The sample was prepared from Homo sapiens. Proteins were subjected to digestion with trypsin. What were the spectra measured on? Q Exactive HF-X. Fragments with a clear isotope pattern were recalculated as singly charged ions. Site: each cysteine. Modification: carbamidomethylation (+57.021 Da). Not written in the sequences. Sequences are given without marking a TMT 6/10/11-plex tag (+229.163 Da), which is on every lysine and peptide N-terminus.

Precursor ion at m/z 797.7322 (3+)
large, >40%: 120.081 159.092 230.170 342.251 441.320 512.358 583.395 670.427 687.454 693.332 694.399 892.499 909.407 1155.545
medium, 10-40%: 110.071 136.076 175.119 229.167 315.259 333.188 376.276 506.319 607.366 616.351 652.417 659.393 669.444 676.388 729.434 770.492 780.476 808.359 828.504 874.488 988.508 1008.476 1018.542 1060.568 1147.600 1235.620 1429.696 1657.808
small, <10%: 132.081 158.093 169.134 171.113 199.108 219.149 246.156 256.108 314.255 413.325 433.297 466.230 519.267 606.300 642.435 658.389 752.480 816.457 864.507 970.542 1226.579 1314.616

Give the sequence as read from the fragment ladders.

With m/z 797.7322 and charge 3+, the precursor has a neutral mass of 2390.175 Da.

y ladder, starting at 19.018 for water plus a proton, read from the C-terminus:
y1 175.119: +156.101 = R
y2 246.156: +71.037 = A
y3 333.188: +87.032 = S
y4 519.267: +186.079 = W
y5 606.300: +87.033 = S
y6 693.332: +87.032 = S
y7 808.359: +115.027 = D
y8 909.407: +101.048 = T
y9 1008.476: +99.069 = V
y10 1155.545: +147.069 = F
y11 1226.579: +71.034 = A
MH+ exceeds the last y ion by 1164.60, corresponding to a stretch of undetermined residues

b ions: N-terminus first, starting mass one proton (1.007):
b2 506.319: +505.312 = a gap (could be L/I + Y, after taking off the terminal +229.16, in either order)
b3 607.366: +101.047 = T
b4 694.399: +87.033 = S
b6 892.499: +198.100 = a gap (could be P + T, in either order)

From b 892.499, y 1226.579 and the neutral mass: 273.11 = a gap (could be C(+57.02) + L/I, or S + W, in either order)

Together the steps give <gap 505.312>TS<gap 198.100><gap 273.11>AFVTDSSWSAR, with each open stretch written as its mass.

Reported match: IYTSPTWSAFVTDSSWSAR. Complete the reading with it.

(tmt)-IY accounts for the 505.312 gap (calc. 505.310).
PT accounts for the 198.100 gap (calc. 198.100).
WS accounts for the 273.11 gap (calc. 273.111).
Calculated mass 2390.175 Da; observed 2390.175 Da.

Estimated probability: 0.99
Fragment matches: imm. F = 120.081; imm. Y = 136.076; y1-NH3 = 158.093; imm. W = 159.092; int(PT-CO) = 171.113; y1 = 175.119; int(PT) = 199.108; tag ion = 230.170; y2 = 246.156; a1 = 315.259; y3 = 333.188; b2 = 506.319; y4 = 519.267; y5 = 606.300; b3 = 607.366; b4-H2O = 676.388; y6 = 693.332; b4 = 694.399; y7 = 808.359; a6 = 864.507; b6-H2O = 874.488; b6 = 892.499; y8 = 909.407; y9 = 1008.476; b7-H2O = 1060.568; b8-H2O = 1147.600; y10 = 1155.545; y11 = 1226.579